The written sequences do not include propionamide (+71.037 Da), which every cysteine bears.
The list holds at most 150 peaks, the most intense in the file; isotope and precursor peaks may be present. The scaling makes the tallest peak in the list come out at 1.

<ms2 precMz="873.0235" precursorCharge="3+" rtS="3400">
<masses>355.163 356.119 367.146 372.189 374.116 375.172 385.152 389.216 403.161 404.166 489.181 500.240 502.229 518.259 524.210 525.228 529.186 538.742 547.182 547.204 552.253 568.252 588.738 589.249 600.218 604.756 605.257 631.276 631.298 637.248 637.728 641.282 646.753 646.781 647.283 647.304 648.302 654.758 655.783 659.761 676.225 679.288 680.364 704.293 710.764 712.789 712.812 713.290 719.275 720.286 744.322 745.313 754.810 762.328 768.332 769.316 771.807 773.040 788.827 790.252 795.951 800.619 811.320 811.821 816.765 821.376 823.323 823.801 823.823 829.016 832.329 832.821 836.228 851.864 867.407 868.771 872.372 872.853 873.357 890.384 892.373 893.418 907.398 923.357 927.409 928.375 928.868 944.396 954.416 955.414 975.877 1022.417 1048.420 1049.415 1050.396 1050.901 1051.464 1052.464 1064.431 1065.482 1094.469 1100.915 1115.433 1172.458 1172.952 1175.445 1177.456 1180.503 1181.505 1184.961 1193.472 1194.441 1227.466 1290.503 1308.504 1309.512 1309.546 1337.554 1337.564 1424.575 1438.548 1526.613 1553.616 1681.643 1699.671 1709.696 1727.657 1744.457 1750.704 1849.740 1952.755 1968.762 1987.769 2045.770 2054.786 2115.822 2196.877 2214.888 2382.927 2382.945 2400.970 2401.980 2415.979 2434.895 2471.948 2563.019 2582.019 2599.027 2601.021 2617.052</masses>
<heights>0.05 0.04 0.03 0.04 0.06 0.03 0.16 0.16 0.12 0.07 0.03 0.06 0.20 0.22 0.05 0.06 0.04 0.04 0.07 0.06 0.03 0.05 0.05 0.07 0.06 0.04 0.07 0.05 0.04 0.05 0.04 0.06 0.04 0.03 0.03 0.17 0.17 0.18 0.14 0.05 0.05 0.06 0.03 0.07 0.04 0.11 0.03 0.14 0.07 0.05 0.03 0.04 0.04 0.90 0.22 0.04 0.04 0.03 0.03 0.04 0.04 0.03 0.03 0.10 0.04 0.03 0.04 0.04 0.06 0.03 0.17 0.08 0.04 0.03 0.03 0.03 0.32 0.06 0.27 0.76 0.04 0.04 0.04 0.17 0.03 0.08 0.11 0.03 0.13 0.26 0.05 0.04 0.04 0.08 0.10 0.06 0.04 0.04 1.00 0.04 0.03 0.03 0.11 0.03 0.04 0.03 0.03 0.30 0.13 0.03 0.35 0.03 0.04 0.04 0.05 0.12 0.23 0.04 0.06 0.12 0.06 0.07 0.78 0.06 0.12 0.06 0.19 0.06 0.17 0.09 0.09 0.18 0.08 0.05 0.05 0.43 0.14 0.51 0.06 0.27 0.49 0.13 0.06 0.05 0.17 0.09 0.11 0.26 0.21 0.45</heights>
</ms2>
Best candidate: DTWVEHWPEEDECQDEENQK - confident
Modified residues: only the fixed ones | Chemical formula: C110H153N29O44S | Share of listed intensity explained: 64% | Bond coverage: 16 of 19 | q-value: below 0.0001 | Observed mass: 2616.049 Da | Residues the ladder does not order: D1-T2, N18-K20
Fragment annotation:
y8	1064.431
y6	762.328
b12	1553.616
y7	890.384
y17	2214.888
y18	2400.970
precursor	2617.052
y16	2115.822
y9	1193.472
b9	1180.503
y18-H2O	2382.945
b10	1309.546
b6	768.332
y4	518.259
b4	502.229
b13	1727.657
y15-H2O	1968.762
y10^2	654.758
y5	647.304
y13^2	832.329
b3-H2O	385.152
y3	389.216
y17-H2O	2196.877
b11^2 iso1	713.290
y18 iso1	2401.980
b9 iso1	1181.505
b7	954.416
a13	1699.671
b3	403.161
b11	1424.575
b11^2	712.789
b16^2	1050.396
y14	1849.740
b15-H2O	1952.755
y16-H2O^2	1049.415
b14^2	928.375
y11^2	719.275
int(DECQ)	547.182
b3 iso1	404.166
int(PEEDE)	600.218
b16^2 iso1	1050.901
y4-H2O	500.240
y13-H2O^2 iso1	823.823
b5	631.276
y9-NH3^2	588.738
y10	1308.504
y8-NH3^2	524.210
b8	1051.464
b8 iso1	1052.464
b19-NH3^2	1227.466
y13-NH3^2	823.801
y13-H2O^2	823.323
y10-H2O	1290.503
y3-NH3	372.189
y11-NH3^2	710.764
int(WVEH)	552.253
y6-H2O	744.322
a3	375.172

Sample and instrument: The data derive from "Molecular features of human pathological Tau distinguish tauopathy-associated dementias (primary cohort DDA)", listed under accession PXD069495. Sample species: Homo sapiens. The sample: material: cerebral cortex; clinical group: Alzheimer disease; extract: sarkosyl-insoluble fraction. The digest was prepared with trypsin. The mass spectrometer was timsTOF Pro.